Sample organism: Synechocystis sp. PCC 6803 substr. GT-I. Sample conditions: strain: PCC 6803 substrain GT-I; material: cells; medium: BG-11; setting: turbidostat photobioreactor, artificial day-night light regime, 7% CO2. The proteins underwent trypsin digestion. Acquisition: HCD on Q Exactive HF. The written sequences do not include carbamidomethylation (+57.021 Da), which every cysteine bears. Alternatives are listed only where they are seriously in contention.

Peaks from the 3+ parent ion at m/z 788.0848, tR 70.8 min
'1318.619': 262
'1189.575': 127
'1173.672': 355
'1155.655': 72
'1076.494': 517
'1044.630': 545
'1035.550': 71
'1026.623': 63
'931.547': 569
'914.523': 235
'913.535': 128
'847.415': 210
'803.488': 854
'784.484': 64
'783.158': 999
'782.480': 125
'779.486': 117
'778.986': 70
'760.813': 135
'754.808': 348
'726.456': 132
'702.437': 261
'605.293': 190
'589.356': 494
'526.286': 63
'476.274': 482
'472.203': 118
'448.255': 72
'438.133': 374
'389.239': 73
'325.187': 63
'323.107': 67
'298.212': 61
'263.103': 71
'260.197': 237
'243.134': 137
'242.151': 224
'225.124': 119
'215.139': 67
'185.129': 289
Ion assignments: 185.129 [b2]; 215.139 [int(TL)]; 225.124 [int(EL-H2O)]; 242.151 [int(LQ)]; 243.134 [int(EL)]; 260.197 [y2]; 389.239 [y3]; 472.203 [int(LEND)]; 476.274 [y4]; 589.356 [y5]; 605.293 [b6]; 702.437 [y6]; 803.488 [y7]; 847.415 [b8]; 913.535 [y8-H2O]; 914.523 [y8-NH3]; 931.547 [y8]; 1026.623 [y9-H2O]; 1044.630 [y9]; 1076.494 [b10]; 1155.655 [y10-H2O]; 1173.672 [y10]; 1189.575 [b11]; 1318.619 [b12]
Ranking:
  LAAGYELENDLELQTLLSELK, 99%
Modifications: none | Chemical formula: C105H172N24O37 | Calculated monoisotopic mass: 2361.2315 Da | Error: +0.4 ppm | Bonds covered: 13 of 20 | From protein: Slr0680 protein (slr0680, P72944) | Position in protein: 35-55 | Measured neutral mass: 2361.233 Da